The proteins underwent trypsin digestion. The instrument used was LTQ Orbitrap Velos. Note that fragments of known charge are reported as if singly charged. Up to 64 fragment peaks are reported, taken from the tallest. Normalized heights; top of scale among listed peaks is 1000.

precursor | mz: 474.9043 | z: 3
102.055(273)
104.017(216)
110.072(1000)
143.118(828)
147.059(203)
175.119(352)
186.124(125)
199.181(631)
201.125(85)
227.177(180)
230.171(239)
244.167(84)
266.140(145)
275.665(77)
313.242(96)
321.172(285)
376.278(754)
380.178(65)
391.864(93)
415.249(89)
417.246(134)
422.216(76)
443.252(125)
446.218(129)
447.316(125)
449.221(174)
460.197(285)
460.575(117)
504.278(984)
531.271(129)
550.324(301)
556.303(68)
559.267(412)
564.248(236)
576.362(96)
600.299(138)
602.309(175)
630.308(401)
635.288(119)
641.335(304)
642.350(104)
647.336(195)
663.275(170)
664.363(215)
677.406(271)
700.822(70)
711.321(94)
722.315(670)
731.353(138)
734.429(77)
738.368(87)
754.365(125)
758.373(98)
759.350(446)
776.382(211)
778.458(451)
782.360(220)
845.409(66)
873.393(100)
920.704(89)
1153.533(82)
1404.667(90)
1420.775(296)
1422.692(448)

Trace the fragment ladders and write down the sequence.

At charge 3+, a precursor m/z of 474.9043 gives a neutral mass of 1421.691 Da.

Series: y; read from: C-terminus; start: water plus a proton (19.018):
y1 376.278: +357.260 = K(+229.16)
y2 550.324: +174.046 = C(+71.04)
y3 664.363: +114.039 = N
From the final y ion to the whole peptide (MH+): 758.34 = an unread stretch

b series, read from the N-terminus, beginning at a proton (1.007):
b? 460.197: +459.190 = an unread stretch
b? 559.267: +99.070 = V
b? 630.308: +71.041 = A
b? 759.350: +129.042 = E
b? 873.393: +114.043 = N
Difference between MH+ less water and the last b ion: 531.29 = a gap (could be C(+71.04) + K(+229.16), in either order)

That gives <gap 459.190>VAENC(pam)K(tmt); these steps do not settle the rest.

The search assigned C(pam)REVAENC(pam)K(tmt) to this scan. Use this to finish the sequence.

459.190 Da is C(pam)RE, whose residues add up to 459.190.
Its calculated mass is 1421.696 Da, and the precursor gives 1421.691.

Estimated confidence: 0.99
Fragment matches: y(1) at 376.278, y(2) at 550.324, y(2)^2 at 275.665, y(3) at 664.363, b(3) at 460.197, b(4) at 559.267, b(5) at 630.308, b(6) at 759.350, b(6)^2 at 380.178, b(7) at 873.393, y(3)-NH3 at 647.336, y(4)-NH3 at 776.382, a(1) at 147.059, a(4) at 531.271, a(5) at 602.309, a(6) at 731.353, Imm-E at 102.055, tag ion at 230.171